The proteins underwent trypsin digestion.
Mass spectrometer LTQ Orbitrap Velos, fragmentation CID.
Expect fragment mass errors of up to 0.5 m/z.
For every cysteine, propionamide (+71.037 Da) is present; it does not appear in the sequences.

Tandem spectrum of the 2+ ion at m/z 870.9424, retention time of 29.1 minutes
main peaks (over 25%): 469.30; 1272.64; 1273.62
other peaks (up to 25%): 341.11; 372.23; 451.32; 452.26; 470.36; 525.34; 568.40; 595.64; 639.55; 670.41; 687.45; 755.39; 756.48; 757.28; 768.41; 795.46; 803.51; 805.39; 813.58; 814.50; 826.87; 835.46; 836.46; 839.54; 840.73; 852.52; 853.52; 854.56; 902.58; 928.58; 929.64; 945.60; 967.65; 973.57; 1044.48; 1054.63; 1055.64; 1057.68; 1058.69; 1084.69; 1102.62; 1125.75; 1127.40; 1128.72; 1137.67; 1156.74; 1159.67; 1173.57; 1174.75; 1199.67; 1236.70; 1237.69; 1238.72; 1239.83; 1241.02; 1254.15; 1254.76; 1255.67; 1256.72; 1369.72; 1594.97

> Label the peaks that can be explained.
372.23 (y3 +PQK) | 469.30 (y4 +P) | 568.40 (y5 +V) | 639.55 (y6 +A) | 768.41 (y7 +E) | 839.54 (y8 +A) | 967.65 (y9 +Q) | 1054.63 (y10 +S) | 1125.75 (y11 +A) | 1239.83 (y12 +N) | 687.45 (b7) | 902.58 (b9 +SQ) | 973.57 (b10 +A) | 1102.62 (b11 +E) | 1173.57 (b12 +A) | 1272.64 (b13 +V) | 1369.72 (b14 +P) | 1594.97 (b16 +PQ) | 451.32 (y4-H2O) | 670.41 (b7-NH3) | 1254.76 (b13-H2O) | 1255.67 (b13-NH3) | 945.60 (a10) | 470.36 (y4 isotope) | 840.73 (y8 isotope) | 1055.64 (y10 isotope) | 1174.75 (b12 isotope) | 1241.02 (y12 isotope) | 1256.72 (b13-NH3 isotope) | 1273.62 (b13 isotope)

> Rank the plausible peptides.
1) IDVSSNASQAEAVPPQK 0.99

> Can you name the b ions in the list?
b7, b9, b10, b11, b12, b13, b14 and b16.

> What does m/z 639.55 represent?
The ion at m/z 639.55 is y6, corresponding to the last 6 residues (AVPPQK), charge 1+.

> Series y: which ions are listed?
y3, y4, y5, y6, y7, y8, y9, y10, y11 and y12.